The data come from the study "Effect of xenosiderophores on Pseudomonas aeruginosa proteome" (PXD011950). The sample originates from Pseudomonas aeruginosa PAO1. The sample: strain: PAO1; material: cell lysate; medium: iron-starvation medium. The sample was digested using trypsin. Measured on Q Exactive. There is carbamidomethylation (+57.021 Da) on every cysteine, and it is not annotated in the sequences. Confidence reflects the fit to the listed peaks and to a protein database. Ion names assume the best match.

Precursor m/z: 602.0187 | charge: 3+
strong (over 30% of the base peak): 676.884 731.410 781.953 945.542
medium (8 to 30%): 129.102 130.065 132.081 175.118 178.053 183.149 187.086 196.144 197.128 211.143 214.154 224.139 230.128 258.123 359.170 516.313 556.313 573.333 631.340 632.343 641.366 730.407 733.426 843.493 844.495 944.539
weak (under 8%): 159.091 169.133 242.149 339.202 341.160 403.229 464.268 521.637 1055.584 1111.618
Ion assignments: 781.953 = y15 2+, 676.884 = y13 2+, 214.154 = a2, 641.366 = y12 2+, 733.426 = y14 2+, 556.313 = y10 2+, 175.118 = y1, 224.139 = b2-H2O, 339.202 = b3, 242.149 = b2, 1111.618 = y10, 521.637 = y15 3+
Leading candidate: QLPLAGLPLIGAAERER
Confidence: probable, 90%
Chemical formula: C80H138N24O23; Calculated mass: 1803.0367 Da; Error: -1.3 ppm; Bonds covered: 6 of 16